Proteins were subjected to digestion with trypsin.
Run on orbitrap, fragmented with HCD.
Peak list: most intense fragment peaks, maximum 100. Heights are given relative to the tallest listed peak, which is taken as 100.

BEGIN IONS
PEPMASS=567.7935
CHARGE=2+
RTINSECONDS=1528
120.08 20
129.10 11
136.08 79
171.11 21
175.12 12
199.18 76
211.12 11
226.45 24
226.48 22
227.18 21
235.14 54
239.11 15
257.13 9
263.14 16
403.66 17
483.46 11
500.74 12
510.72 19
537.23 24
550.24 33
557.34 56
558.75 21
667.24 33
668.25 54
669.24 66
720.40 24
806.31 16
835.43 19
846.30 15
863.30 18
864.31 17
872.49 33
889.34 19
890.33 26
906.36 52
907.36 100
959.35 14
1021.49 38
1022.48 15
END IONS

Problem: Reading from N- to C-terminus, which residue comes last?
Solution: R, arginine.

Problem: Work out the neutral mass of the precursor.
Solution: Evaluating 2 × (m/z − 1.00728) gives 1133.572 Da.

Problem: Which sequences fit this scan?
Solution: {"LGEDYPATIR": 0.99}

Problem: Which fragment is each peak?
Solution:
136.08  immonium Y
171.11  b2
175.12  y1
557.34  y5
720.40  y6
835.43  y7
1021.49  y9

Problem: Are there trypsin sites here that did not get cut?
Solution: None present.

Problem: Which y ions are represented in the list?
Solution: y1, y5, y6, y7 and y9.